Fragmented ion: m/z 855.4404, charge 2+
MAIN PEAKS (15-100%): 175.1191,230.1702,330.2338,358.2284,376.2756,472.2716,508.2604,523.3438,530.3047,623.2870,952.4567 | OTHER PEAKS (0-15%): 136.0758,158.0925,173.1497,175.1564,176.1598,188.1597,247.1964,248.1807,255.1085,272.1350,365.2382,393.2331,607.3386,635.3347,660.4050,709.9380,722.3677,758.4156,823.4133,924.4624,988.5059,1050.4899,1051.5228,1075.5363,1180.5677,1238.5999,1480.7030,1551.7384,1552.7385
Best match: (tmt)-QNYSTEVEAAVNR
ID confidence: confident
Chemical formula: C69[13C]4H117N20[15N]O26; Calculated mass: 1708.8583 Da; Intensity explained: 69%; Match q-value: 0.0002; Precursor neutral mass: 1708.866 Da; Order taken from the database: A9-N12
Explained peaks:
- 175.1191: y1+
- 530.3047: y5+
- 758.4156: y7+
- 988.5059: y9+
- 1075.5363: y10+
- 1238.5999: y11+
- 358.2284: b1+
- 472.2716: b2+
- 635.3347: b3+
- 722.3677: b4+
- 823.4133: b5+
- 952.4567: b6+
- 1051.5228: b7+
- 1180.5677: b8+
- 158.0925: y1-NH3+
- 272.1350: y2-NH3+
- 330.2338: a1+
- 607.3386: a3+
- 924.4624: a6+
- 136.0758: immonium Y
- 230.1702: whole tag

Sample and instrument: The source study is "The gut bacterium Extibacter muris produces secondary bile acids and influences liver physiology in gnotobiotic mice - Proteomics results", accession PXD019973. Source species: Mus musculus. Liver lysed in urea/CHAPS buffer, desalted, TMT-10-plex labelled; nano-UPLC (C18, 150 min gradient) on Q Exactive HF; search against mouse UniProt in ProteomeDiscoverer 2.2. Sample details: material: liver. Protease used: trypsin. The instrument was Q Exactive HF.